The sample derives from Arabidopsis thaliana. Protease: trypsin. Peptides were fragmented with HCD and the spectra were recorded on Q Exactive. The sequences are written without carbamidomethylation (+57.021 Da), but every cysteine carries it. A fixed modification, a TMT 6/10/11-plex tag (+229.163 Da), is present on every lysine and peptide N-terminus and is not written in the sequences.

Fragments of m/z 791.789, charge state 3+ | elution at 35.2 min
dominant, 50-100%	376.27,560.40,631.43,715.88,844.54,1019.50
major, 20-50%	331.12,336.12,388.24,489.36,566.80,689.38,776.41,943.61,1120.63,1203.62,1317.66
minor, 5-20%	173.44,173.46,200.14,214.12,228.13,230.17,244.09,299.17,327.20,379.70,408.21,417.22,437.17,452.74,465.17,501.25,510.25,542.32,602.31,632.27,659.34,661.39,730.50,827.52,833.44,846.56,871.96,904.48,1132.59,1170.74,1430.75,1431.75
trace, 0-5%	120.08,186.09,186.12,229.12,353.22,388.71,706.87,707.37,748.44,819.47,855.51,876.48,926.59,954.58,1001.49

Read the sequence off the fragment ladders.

Taking the precursor at m/z 791.789 with its charge of 3+, we get a neutral mass of 2372.345 Da.

y ladder from the C-terminus, baseline water + proton = 19.018:
y1 376.27: +357.25 = K(+229.16)
y2 489.36: +113.09 = L/I
y3 560.40: +71.04 = A
y4 631.43: +71.03 = A
y5 730.50: +99.07 = V
y6 844.54: +114.04 = N
y7 943.61: +99.07 = V
y9 1170.74: +227.13 = a gap, perhaps A + R, or L/I + N, or Q + V
Intact peptide (MH+) less the final y ion: 1202.61 = an unassigned stretch

b series, read from the N-terminus, starting from a proton (1.007):
b2 388.24: +387.23 = a gap, perhaps A + S, or G + T, after taking off the terminal +229.16
b4 542.32: +154.08 = a gap, perhaps G + P
b5 689.38: +147.06 = F
b6 776.41: +87.03 = S
b7 833.44: +57.03 = G
b8 904.48: +71.04 = A
b9 1019.50: +115.02 = D
b10 1132.59: +113.09 = L/I
b11 1203.62: +71.03 = A
b12 1317.66: +114.04 = N
b13 1430.75: +113.09 = L/I

Reading, N- to C-terminus: (387.23 Da)(154.08 Da)FSGADLANLVNVAALK (unresolved stretches are given as masses). I and L are not distinguished.

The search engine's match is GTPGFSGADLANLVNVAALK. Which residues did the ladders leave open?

Gap 387.23 -> (tmt)-GT (387.232)
Gap 154.08 -> PG (154.074)
The peptide's calculated mass is 2372.347 Da.

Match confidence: 0.99
Annotation: y_1 = 376.27, y_2 = 489.36, y_3 = 560.40, y_4 = 631.43, y_5 = 730.50, y_6 = 844.54, y_7 = 943.61, y_9 = 1170.74, b_2 = 388.24, b_4 = 542.32, b_5 = 689.38, b_6 = 776.41, b_7 = 833.44, b_8 = 904.48, b_9 = 1019.50, b_10 = 1132.59, b_11 = 1203.62, b_12 = 1317.66, b_13 = 1430.75, y_6-NH3 = 827.52, y_7-NH3 = 926.59, b_9-H2O = 1001.49, a_5 = 661.39, int. AN = 186.09, int. VN-CO = 186.12, int. NL-CO = 200.14, int. VN = 214.12, int. NL = 228.13, int. DL = 229.12, int. GAD = 244.09, int. LAN = 299.17, int. NLV = 327.20, int. SGAD = 331.12, imm. F = 120.08, cleaved tag = 230.17, b_13+i = 1431.75